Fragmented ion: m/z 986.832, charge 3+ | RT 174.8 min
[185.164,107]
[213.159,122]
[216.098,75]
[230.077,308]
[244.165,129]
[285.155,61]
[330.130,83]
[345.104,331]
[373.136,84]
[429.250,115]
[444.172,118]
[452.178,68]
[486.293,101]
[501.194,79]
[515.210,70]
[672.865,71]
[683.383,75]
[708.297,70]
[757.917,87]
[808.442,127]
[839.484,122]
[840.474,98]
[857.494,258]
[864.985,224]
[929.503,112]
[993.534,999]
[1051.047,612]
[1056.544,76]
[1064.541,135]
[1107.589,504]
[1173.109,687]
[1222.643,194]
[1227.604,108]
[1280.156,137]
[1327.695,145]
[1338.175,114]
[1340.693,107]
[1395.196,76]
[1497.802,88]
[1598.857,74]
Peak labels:
230.08 → internal-ND
285.16 → b3
330.13 → internal-DDV
345.10 → internal-NDD
373.14 → internal-DGAE
429.25 → y7 2+
444.17 → internal-NDDV
515.21 → b5
672.87 → y12 2+
757.92 → y14 2+
808.44 → y15 2+
839.48 → y7-H2O
840.47 → y7-NH3
857.49 → y7
864.99 → y16 2+
929.50 → y17 2+
993.53 → y19 2+
1051.05 → y20 2+
1056.54 → y9-NH3
1107.59 → y21 2+
1173.11 → y22 2+
1222.64 → y23 2+
1280.16 → y24 2+
1327.70 → y12-NH3
1497.80 → y14-NH3
1598.86 → y15-NH3
Candidate sequences: {"GINDDVMIDGAEITGLGTLTDIAIRNDR": "90%"}
Elemental formula: C123H208N36O46S
Calculated monoisotopic mass: 2957.4764 Da
Share of listed intensity explained: 81%
Bond coverage: 13 of 27
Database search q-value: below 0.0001
Taxon: Chlorobaculum tepidum
Measured neutral mass: 2957.474 Da

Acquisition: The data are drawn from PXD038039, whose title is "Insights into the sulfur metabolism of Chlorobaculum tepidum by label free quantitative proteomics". The sample under study is from Chlorobaculum tepidum TLS. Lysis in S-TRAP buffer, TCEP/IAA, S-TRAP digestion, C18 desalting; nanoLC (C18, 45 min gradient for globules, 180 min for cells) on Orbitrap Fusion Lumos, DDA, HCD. Sample conditions: material: whole cell lysate; time: 20 hours post incubation. Digestion enzyme: trypsin. Which fragmentation method? HCD.